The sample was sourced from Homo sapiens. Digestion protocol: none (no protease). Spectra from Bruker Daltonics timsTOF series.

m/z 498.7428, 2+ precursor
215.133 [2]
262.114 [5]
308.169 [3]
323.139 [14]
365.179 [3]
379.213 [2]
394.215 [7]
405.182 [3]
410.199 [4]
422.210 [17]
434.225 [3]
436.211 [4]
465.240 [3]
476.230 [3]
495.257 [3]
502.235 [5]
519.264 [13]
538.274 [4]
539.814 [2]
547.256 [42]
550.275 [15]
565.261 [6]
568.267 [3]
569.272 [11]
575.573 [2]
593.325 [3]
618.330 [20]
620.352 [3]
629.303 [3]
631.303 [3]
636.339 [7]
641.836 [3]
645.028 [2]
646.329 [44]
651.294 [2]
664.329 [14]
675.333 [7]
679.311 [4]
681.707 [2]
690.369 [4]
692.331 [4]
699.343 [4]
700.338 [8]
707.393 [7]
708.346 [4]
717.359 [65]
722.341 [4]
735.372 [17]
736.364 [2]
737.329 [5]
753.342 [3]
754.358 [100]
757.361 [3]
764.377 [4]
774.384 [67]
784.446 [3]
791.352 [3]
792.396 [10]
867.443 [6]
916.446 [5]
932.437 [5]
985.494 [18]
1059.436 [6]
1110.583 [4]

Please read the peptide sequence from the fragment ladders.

Taking the precursor at m/z 498.7428 with its charge of 2+, we get a neutral mass of 995.471 Da.

Starting from water plus a proton (19.018), the y series reads from the C-terminus:
y2 262.114: +243.096 = a gap consistent with D + Q, or E + N, or G + W
y? 569.272: +307.158 = a gap, not read here
y? 754.358: +185.086 = a gap consistent with A + N, or G + Q
y? 867.443: +113.085 = L/I
From the last y ion up to MH+: 129.04 = E

Stepping through the b ions from the N-terminus, beginning from a proton (1.007):
b? 565.261: +564.254 = a gap, not read here
b? 664.329: +99.068 = V
b? 735.372: +71.043 = A
b? 792.396: +57.024 = G
Difference between MH+ less water and the last b ion: 186.07 = W

From b 565.261, y 569.272 and the neutral mass: 137.05 = H

Result: EL[185.086 Da]HVAGW, incomplete where a mass is shown. Leu and Ile weigh the same, so both are written L.

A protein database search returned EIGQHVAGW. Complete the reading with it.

GQ accounts for the 185.086 gap (calc. 185.080).
The whole peptide comes to 995.482 Da, against 995.471 measured.

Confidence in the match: 99%
Peaks accounted for: 215.133 a2, 262.114 y2, 308.169 int. HVA, 323.139 int. GQH, 410.199 b4-H2O, 422.210 int. GQHV, 434.225 y8^2+, 547.256 b5-H2O, 565.261 b5, 569.272 y5, 636.339 a6, 646.329 b6-H2O, 664.329 b6, 717.359 b7-H2O, 735.372 b7, 736.364 b7 13C, 737.329 y7-NH3, 754.358 y7, 774.384 b8-H2O, 792.396 b8, 867.443 y8